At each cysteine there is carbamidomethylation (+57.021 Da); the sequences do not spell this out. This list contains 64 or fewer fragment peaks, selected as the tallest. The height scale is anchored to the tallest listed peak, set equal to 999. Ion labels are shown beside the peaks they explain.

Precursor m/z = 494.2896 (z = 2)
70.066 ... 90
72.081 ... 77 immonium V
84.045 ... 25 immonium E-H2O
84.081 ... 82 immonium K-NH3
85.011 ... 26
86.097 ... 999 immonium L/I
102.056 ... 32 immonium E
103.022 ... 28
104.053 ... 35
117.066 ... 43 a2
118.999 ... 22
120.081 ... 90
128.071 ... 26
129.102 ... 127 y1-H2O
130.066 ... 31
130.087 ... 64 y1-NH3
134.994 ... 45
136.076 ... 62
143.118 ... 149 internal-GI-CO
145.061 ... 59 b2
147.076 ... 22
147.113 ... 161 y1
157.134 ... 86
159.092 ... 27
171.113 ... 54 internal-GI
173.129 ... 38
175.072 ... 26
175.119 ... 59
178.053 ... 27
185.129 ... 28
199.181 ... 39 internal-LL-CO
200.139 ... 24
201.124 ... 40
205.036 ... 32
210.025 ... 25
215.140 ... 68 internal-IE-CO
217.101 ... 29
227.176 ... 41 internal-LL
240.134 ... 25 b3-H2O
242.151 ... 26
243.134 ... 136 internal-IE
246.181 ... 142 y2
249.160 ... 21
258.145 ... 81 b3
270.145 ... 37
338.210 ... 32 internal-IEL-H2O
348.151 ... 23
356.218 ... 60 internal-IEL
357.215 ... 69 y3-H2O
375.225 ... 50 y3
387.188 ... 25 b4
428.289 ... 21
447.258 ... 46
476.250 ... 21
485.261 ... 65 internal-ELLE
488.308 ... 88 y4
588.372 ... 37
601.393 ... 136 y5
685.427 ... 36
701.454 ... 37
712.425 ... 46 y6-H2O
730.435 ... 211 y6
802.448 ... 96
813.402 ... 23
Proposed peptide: SGIELLEVK
Confidence in the match: secure
PTMs: none; Monoisotopic mass: 986.5648 Da; Error: -0.2 ppm; Share of listed intensity explained: 70%; Cleavages seen: 7 of 8; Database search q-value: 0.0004; Protein: Transaminated amino acid decarboxylase (ARO10, Q06408); Protein's organism: Saccharomyces cerevisiae

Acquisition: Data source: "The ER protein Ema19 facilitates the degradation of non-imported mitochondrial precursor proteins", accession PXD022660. Organisms in this study: Chlamydomonas reinhardtii and Saccharomyces cerevisiae. Sample details: material: cell lysate; medium: full medium with 2% glucose; extract: GFP-Trap co-immunoprecipitation, on-bead tryptic digest. Enzymatic digestion was performed using trypsin. The measurements were made on Q Exactive HF. The peak lists were processed by MaxQuant, which moves fragments of known charge to their 1+ m/z.